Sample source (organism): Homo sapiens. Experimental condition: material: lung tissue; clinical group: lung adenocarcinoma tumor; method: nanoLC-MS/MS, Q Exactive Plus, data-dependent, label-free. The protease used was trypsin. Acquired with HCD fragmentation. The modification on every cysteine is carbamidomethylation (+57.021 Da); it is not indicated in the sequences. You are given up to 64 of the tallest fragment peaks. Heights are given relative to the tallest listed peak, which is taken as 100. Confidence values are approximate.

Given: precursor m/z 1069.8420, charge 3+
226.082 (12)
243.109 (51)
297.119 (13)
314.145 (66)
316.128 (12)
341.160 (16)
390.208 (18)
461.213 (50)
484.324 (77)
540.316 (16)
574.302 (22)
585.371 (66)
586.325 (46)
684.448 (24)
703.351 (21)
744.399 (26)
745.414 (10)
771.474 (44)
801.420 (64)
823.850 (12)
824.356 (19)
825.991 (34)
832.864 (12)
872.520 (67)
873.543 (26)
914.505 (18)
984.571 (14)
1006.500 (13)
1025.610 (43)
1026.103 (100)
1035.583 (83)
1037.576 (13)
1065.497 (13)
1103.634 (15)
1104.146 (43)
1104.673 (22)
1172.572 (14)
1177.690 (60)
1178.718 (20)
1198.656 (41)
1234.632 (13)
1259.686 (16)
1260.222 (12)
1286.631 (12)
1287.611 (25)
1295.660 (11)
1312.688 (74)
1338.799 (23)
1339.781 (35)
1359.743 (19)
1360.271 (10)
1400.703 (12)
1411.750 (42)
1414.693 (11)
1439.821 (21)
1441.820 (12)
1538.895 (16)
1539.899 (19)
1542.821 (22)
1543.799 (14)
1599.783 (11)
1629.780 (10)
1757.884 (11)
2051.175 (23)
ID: NQAFIEMNTEEAANTMVNYYTSVTPVLR as its M+1 isotope (prob. 90%)
PTMs: none; Elemental formula: C139H216N36O47S2; Calculated mass: 3205.5060 Da; Bond coverage: 16 of 27; Protein: Polypyrimidine tract-binding protein 1 (PTBP1, P26599); Measured neutral mass: 3206.504 Da (M+1 peak); Residues whose order the peaks leave open: N1-Q2, M7-A13, N14-T15, P25-R28
Peak annotations: {"b2-NH3": 226.082, "b2": 243.109, "b3-NH3": 297.119, "b3": 314.145, "b4": 461.213, "y4": 484.324, "b5": 574.302, "y5": 585.371, "y6": 684.448, "b6": 703.351, "y7": 771.474, "y8": 872.520, "y18-NH3++": 1006.500, "y9": 1035.583, "y10": 1198.656, "y11-NH3": 1295.660, "y11": 1312.688, "y12": 1411.750, "y13": 1542.821, "y15": 1757.884}